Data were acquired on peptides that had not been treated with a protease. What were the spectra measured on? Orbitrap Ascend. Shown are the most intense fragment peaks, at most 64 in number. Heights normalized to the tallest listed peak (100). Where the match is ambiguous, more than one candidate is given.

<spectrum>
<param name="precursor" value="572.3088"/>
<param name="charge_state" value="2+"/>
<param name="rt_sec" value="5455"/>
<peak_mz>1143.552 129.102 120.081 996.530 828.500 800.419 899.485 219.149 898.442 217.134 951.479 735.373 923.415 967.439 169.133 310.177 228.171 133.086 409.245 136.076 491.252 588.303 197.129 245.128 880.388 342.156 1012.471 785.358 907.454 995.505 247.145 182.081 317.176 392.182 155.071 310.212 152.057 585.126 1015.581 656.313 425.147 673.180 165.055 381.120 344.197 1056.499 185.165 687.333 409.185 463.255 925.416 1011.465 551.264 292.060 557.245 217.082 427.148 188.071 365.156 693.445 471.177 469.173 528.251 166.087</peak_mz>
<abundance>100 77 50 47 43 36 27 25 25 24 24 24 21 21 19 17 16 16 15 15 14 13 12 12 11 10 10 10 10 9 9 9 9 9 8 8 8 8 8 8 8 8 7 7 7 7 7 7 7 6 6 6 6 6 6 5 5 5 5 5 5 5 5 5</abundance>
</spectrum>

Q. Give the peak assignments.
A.
imm(F): 120.081
imm(Y): 136.076
y(1)+: 182.081
a(2)+: 217.134
b(2)+: 245.128
y(2)+: 310.177
PVI internal: 310.212
b(3)+: 344.197
IYD internal: 392.182
y(3)+: 409.245
VIYD internal: 491.252
PVIYD internal: 588.303
y(5)+: 687.333
b(6)+: 735.373
y(6)+: 800.419
y(7)+: 899.485

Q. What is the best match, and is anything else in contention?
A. {"FPVIYDVKY": 0.99}

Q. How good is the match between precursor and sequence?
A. Computed m/z 572.3079, giving +1.6 ppm error.

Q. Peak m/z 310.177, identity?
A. The peak at m/z 310.177 is assigned to y(2)+, which represents the last 2 residues (KY), charge 1+.

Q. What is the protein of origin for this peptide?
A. CCR4-NOT transcription complex subunit 7 (CNOT7, Q9UIV1), residues 189 to 197.